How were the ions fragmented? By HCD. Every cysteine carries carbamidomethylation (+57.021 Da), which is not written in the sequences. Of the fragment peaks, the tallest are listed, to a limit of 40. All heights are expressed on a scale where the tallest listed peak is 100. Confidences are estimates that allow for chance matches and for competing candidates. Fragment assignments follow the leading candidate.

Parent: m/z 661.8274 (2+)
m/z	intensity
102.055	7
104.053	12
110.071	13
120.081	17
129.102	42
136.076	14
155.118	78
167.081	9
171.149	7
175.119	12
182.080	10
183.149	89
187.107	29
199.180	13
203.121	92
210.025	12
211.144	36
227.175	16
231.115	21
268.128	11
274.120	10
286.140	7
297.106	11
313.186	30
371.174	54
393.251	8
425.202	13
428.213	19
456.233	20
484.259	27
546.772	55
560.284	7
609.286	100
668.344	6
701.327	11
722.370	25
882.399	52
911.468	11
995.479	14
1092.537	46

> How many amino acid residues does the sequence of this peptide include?
11 residues in total.

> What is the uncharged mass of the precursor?
Multiplying (m/z − 1.00728) by 2 gives a neutral mass of 1321.640 Da.

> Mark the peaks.
104.053 [immonium M] | 136.076 [immonium Y] | 182.080 [y1] | 183.149 [int PI-CO] | 203.121 [a2] | 211.144 [int PI] | 231.115 [b2] | 274.120 [int IC] | 297.106 [y2] | 313.186 [int PSK] | 371.174 [int PIC] | 425.202 [y3] | 428.213 [int PSKD] | 484.259 [int PICL] | 546.772 [y9++] | 609.286 [y5] | 668.344 [int PICLPS] | 722.370 [y6] | 882.399 [y7] | 995.479 [y8] | 1092.537 [y9]

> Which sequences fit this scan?
VMPICLPSKDY, probability 99%

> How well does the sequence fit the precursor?
Calculated m/z 661.8278 implies an error of -0.6 ppm.

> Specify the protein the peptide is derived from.
Haptoglobin (HP, P00738), residues 262 to 272.

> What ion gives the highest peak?
m/z: 609.286 | Ion: y5 | Description: the last 5 residues (PSKDY), charge 1+